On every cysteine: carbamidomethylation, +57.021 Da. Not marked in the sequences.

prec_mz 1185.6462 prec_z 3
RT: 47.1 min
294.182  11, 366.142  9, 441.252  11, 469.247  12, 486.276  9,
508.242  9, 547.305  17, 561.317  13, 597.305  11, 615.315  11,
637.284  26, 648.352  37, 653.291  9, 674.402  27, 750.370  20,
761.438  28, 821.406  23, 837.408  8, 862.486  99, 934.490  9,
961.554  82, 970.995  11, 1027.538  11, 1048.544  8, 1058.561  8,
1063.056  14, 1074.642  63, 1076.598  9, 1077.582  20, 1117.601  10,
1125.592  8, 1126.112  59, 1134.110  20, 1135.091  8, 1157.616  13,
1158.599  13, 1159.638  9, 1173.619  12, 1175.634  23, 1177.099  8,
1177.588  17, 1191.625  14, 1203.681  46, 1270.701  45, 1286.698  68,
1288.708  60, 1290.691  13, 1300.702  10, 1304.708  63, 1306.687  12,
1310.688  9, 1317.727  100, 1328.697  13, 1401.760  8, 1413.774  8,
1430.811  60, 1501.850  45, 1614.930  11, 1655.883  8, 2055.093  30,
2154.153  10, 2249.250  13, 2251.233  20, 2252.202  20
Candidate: EPLFQPQVHVLP(+15.99)PPSEELALNELVTLTCLVR (favoured, 65%); else none of these (outside chance, 35%)
Marked peaks:
294.182  11 "unassigned", 366.142  9 "unassigned", 441.252  11 "unassigned", 469.247  12 "b4-H2O", 486.276  9 "internal PLFQ",
508.242  9 "unassigned", 547.305  17 "y4", 561.317  13 "internal PQVHV", 597.305  11 "b5-H2O", 615.315  11 "b5",
637.284  26 "unassigned", 648.352  37 "y5", 653.291  9 "unassigned", 674.402  27 "internal PQVHVL", 750.370  20 "unassigned",
761.438  28 "y6", 821.406  23 "unassigned", 837.408  8 "unassigned", 862.486  99 "y7", 934.490  9 "unassigned",
961.554  82 "y8", 970.995  11 "b17^2", 1027.538  11 "b18^2", 1048.544  8 "unassigned", 1058.561  8 "unassigned",
1063.056  14 "b19^2", 1074.642  63 "y9", 1076.598  9 "unassigned", 1077.582  20 "y19^2", 1117.601  10 "unassigned",
1125.592  8 "y20-NH3^2", 1126.112  59 "unassigned", 1134.110  20 "y20^2", 1135.091  8 "unassigned", 1157.616  13 "b10-H2O",
1158.599  13 "b10-NH3", 1159.638  9 "unassigned", 1173.619  12 "unassigned", 1175.634  23 "b10", 1177.099  8 "unassigned",
1177.588  17 "unassigned", 1191.625  14 "unassigned", 1203.681  46 "y10", 1270.701  45 "b11-H2O", 1286.698  68 "unassigned",
1288.708  60 "b11", 1290.691  13 "unassigned", 1300.702  10 "y11-NH3", 1304.708  63 "unassigned", 1306.687  12 "unassigned",
1310.688  9 "unassigned", 1317.727  100 "y11", 1328.697  13 "unassigned", 1401.760  8 "b12", 1413.774  8 "y12-NH3",
1430.811  60 "y12", 1501.850  45 "y13", 1614.930  11 "y14", 1655.883  8 "unassigned", 2055.093  30 "unassigned",
2154.153  10 "y19", 2249.250  13 "unassigned", 2251.233  20 "unassigned", 2252.202  20 "unassigned"

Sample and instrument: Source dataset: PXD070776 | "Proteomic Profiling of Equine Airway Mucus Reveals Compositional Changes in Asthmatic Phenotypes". Taxon: Equus caballus. Recorded for this sample: material: airway mucus from bronchoalveolar lavage fluid; extract: Alcian Blue precipitated mucus pellet, FASP tryptic digest. Digestion enzyme: trypsin. Instrument: Q Exactive HF (fragmentation by HCD).